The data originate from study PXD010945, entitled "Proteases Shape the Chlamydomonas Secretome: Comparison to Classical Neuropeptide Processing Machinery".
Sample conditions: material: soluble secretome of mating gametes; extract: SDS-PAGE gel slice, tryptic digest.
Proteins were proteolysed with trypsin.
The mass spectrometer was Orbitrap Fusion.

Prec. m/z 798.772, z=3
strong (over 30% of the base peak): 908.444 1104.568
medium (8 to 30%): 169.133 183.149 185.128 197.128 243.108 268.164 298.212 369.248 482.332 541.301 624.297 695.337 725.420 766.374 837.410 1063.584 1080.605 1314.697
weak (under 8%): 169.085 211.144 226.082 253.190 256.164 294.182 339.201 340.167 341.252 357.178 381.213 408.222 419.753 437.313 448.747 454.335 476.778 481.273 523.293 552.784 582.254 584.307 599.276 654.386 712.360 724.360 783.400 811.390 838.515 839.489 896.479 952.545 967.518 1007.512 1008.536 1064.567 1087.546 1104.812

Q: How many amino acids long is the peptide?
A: 24 residues in total.

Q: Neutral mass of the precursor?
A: 2393.294 Da, found by subtracting 1.00728 from the m/z and multiplying the difference by 3.

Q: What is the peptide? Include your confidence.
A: {"LALALGDALNQPLPVAAAANESFK": "99%"}

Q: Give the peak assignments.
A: int(PV-CO) 169.13; int(PL-CO) 183.15; b2 185.13; int(PV) 197.13; int(PL) 211.14; int(NQ) 243.11; int(ALA) 256.16; int(PVA) 268.16; y2 294.18; b3 298.21; int(QPL) 339.20; a4 341.25; int(ALGD) 357.18; b4 369.25; y3 381.21; a5 454.34; int(PVAAAA) 481.27; b5 482.33; y11^2 552.78; y5 624.30; b7 654.39; y6 695.34; b8 725.42; y7 766.37; y8 837.41; b9 838.52; y9 908.44; b10 952.55; y10 1007.51; b11-NH3 1063.58; b11 1080.61; y11-NH3 1087.55; y11 1104.57; y13 1314.70